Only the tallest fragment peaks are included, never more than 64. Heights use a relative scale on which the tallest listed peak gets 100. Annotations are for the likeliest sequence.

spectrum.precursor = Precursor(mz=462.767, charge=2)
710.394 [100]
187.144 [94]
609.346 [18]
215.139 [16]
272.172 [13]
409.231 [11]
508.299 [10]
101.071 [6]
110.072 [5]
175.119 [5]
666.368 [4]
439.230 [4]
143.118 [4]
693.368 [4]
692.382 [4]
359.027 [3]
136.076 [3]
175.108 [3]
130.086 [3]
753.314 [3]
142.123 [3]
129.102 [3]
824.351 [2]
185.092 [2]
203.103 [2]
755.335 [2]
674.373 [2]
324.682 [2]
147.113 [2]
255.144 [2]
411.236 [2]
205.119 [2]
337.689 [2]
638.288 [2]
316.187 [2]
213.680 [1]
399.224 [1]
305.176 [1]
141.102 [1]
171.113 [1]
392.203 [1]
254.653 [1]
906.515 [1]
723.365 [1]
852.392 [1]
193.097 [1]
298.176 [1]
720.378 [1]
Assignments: 175.119 = y1, 272.172 = y2, 409.231 = y3, 508.299 = y4, 254.653 = y4²⁺, 609.346 = y5, 305.176 = y5²⁺, 710.394 = y6, 215.139 = b2, 316.187 = b3, 255.144 = y2-NH3, 392.203 = y3-NH3, 692.382 = y6-H2O, 693.368 = y6-NH3, 298.176 = b3-H2O, 399.224 = b4-H2O, 187.144 = a2, 175.108 = internal-TT-CO, 185.092 = internal-TT-H2O, 203.103 = internal-TT, 439.230 = internal-TTVH, 110.072 = imm H
Peptide call: TITTVHPR
Chance of being right: 99%
Modifications: none | Elemental formula: C40H69N13O12 | Monoisotopic mass: 923.5189 Da | Explained intensity: 84% | Peptide ends: one end was not made by the enzyme

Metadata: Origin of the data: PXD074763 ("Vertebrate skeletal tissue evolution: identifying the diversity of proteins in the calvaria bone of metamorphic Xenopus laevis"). The sample was prepared from Xenopus laevis. Conditions of this sample: material: calvaria bone (frontoparietal); time: stage NF60 (metamorphic tadpole). The proteins underwent trypsin digestion. Which instrument? Q Exactive HF-X. Multiply charged fragments may be listed at their singly charged m/z, since the data were charge-deconvoluted.